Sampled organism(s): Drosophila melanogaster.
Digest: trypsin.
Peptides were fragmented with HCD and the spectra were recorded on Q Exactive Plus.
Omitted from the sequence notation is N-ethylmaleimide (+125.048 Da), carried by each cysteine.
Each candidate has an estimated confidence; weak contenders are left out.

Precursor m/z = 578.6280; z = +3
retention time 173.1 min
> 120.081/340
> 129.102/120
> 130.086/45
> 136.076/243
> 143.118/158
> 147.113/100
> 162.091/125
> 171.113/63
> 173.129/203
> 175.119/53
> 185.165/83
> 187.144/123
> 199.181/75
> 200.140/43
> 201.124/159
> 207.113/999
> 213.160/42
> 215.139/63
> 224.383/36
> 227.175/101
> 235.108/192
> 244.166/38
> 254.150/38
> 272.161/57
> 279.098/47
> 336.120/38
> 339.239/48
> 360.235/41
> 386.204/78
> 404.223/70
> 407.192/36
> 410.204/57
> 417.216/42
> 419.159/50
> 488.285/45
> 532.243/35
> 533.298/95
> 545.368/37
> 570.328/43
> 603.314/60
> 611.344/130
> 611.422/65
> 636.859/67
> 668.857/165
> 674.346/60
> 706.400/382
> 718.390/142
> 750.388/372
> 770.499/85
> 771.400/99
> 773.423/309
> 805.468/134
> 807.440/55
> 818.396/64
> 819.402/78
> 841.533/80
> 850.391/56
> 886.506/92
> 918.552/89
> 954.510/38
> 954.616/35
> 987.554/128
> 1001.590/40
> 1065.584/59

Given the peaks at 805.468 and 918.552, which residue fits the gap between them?
The two peaks differ by 113.084; this matches leucine or isoleucine (L/I), residue mass 113.084.

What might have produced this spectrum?
SFYDGVM[Oxidation]LVGAFAGRK, probability 0.99

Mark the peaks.
147.113	y1
360.235	y3
706.400	y7
805.468	y8
918.552	y9
1065.584	y10
533.298	y10 2+
611.344	y12 2+
668.857	y13 2+
750.388	y14 2+
235.108	b2
129.102	y1-H2O
130.086	y1-NH3
1001.590	y10-CH4SO
636.859	y13-CH4SO 2+
718.390	y14-CH4SO 2+
207.113	a2
185.165	int(LV-CO)
213.160	int(LV)
279.098	int(YD)
336.120	int(YDG)
417.216	int(GVM[Oxidation]L)
419.159	int(DGVM[Oxidation])
120.081	imm(F)
136.076	imm(Y)
Looks chimeric with: GLTICVSVIK, charge 2, m/z 579.33; its peaks: b2 171.113, b3 272.161, y5 545.368, y6 773.423, y7 886.506, y8 987.554